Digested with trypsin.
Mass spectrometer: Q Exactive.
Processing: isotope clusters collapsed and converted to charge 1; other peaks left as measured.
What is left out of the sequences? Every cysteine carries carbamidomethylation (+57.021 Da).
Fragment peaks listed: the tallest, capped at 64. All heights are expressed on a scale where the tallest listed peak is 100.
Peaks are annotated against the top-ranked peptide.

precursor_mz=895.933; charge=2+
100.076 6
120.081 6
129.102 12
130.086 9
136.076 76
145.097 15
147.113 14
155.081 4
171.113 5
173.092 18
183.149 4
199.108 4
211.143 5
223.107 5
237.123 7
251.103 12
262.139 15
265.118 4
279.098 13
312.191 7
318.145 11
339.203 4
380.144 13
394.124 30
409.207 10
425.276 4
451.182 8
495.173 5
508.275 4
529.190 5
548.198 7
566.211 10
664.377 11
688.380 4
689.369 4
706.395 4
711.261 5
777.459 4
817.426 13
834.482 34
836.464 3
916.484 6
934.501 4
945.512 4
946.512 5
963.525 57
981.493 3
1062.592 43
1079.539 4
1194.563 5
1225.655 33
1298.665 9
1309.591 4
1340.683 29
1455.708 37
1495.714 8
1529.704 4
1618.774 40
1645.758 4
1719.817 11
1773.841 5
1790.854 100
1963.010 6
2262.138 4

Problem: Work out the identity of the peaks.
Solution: 147.113 -> y1+ +K; 262.139 -> y2+ +D; 409.207 -> y3+ +F; 508.275 -> y4+ +V; 664.377 -> y5+ +R; 777.459 -> y6+ +L; 834.482 -> y7+ +G; 963.525 -> y8+ +E; 1062.592 -> y9+ +V; 1225.655 -> y10+ +Y; 1340.683 -> y11+ +D; 1455.708 -> y12+ +D; 1618.774 -> y13+ +Y; 1719.817 -> y14+ +T; 173.092 -> b2+ +AT; 451.182 -> b4+ +YD; 566.211 -> b5+ +D; 129.102 -> y1-H2O+; 130.086 -> y1-NH3+; 945.512 -> y8-H2O+; 155.081 -> b2-H2O+; 318.145 -> b3-H2O+; 548.198 -> b5-H2O+; 711.261 -> b6-H2O+; 145.097 -> a2+; 1790.854 -> parent+; 171.113 -> internal-GL; 237.123 -> internal-TY-CO; 251.103 -> internal-YD-CO; 265.118 -> internal-TY; 279.098 -> internal-YD; 380.144 -> internal-TYD; 394.124 -> internal-YDD; 495.173 -> internal-TYDD; 120.081 -> immonium F; 136.076 -> immonium Y; 946.512 -> y8-H2O+ isotope

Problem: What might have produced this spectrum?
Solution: ATYDDYVEGLRVFDK - very strong

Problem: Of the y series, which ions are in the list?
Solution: y1, y2, y3, y4, y5, y6, y7, y8, y9, y10, y11, y12, y13 and y14.

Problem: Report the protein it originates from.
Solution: Myosin, light chain 1, alkali; skeletal, fast (myl1, Q6P0G6), residues 123 to 137.

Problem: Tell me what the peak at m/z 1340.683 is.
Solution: m/z 1340.683: y11+, the last 11 residues (DYVEGLRVFDK), charge 1+.